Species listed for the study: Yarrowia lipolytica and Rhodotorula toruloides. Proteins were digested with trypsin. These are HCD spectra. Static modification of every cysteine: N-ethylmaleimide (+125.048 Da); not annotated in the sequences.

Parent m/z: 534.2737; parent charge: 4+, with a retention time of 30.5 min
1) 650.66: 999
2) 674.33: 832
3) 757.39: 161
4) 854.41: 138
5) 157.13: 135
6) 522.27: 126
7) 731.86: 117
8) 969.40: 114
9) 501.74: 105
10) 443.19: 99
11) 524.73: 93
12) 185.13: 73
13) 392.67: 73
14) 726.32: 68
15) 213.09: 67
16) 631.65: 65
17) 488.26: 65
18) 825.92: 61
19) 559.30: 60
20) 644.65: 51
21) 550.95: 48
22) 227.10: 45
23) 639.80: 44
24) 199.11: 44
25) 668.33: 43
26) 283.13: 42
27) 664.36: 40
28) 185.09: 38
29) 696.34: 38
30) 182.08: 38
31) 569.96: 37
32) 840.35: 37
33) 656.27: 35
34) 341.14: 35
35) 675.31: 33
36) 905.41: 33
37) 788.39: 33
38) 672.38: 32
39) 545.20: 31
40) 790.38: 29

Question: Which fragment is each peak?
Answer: y5 at 488.26, y6 at 559.30, y7 at 672.38, y13^2 at 664.36, y15^2 at 757.39, y16^2 at 825.92, y16^3 at 550.95, y17^3 at 569.96, y19^3 at 631.65, y20^3 at 650.66, y21^3 at 674.33, b2 at 185.13, b13^2 at 639.80, b14^2 at 675.31, b15^2 at 731.86, b16^2 at 788.39, a2 at 157.13

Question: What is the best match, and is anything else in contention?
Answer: {"LAGGQGHGEGEREALLAGQAGR": "near certain"}

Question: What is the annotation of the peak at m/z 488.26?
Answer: The ion y5 accounts for m/z 488.26: the last 5 residues (GQAGR), charge 1+.

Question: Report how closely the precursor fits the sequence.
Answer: By calculation the m/z is 534.2742, which means an error of -0.9 ppm.

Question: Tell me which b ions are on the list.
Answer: b2, b13, b14, b15 and b16.

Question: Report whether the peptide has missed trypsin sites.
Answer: Cleavage did not occur after R12; the total is 1.